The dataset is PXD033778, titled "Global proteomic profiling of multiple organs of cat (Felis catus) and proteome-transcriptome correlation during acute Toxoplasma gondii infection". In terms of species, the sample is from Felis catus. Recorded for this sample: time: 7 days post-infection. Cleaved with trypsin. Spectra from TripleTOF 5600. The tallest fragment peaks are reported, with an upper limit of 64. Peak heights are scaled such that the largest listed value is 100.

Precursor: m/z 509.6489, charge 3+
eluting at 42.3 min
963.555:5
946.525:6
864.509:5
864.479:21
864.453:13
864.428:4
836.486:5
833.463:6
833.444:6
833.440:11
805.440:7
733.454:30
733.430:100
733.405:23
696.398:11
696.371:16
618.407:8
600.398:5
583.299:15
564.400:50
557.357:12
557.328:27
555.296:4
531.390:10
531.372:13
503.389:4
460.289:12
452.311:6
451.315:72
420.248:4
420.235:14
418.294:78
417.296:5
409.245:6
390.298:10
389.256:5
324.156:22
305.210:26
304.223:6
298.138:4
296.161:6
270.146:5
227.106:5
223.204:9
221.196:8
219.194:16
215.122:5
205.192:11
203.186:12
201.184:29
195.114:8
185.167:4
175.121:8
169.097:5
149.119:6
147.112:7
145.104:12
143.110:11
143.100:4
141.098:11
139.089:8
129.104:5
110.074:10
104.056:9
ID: (itraq8)-ILSDMVLK(itraq8) [0.99]
Residues whose order the peaks leave open: none
Annotated peaks:
963.555:5 [b6]
946.525:6 [?]
864.509:5 [?]
864.479:21 [b5]
864.453:13 [?]
864.428:4 [?]
836.486:5 [a5]
833.463:6 [?]
833.444:6 [?]
833.440:11 [?]
805.440:7 [?]
733.454:30 [?]
733.430:100 [b4]
733.405:23 [?]
696.398:11 [?]
696.371:16 [?]
618.407:8 [b3]
600.398:5 [b3-H2O]
583.299:15 [?]
564.400:50 [y2]
557.357:12 [?]
557.328:27 [?]
555.296:4 [?]
531.390:10 [b2]
531.372:13 [?]
503.389:4 [a2]
460.289:12 [?]
452.311:6 [?]
451.315:72 [y1]
420.248:4 [?]
420.235:14 [?]
418.294:78 [b1]
417.296:5 [?]
409.245:6 [?]
390.298:10 [a1]
389.256:5 [?]
324.156:22 [?]
305.210:26 [intact tag]
304.223:6 [?]
298.138:4 [?]
296.161:6 [?]
270.146:5 [?]
227.106:5 [?]
223.204:9 [?]
221.196:8 [?]
219.194:16 [?]
215.122:5 [?]
205.192:11 [?]
203.186:12 [?]
201.184:29 [?]
195.114:8 [?]
185.167:4 [?]
175.121:8 [?]
169.097:5 [?]
149.119:6 [?]
147.112:7 [?]
145.104:12 [?]
143.110:11 [?]
143.100:4 [?]
141.098:11 [?]
139.089:8 [?]
129.104:5 [?]
110.074:10 [?]
104.056:9 [?]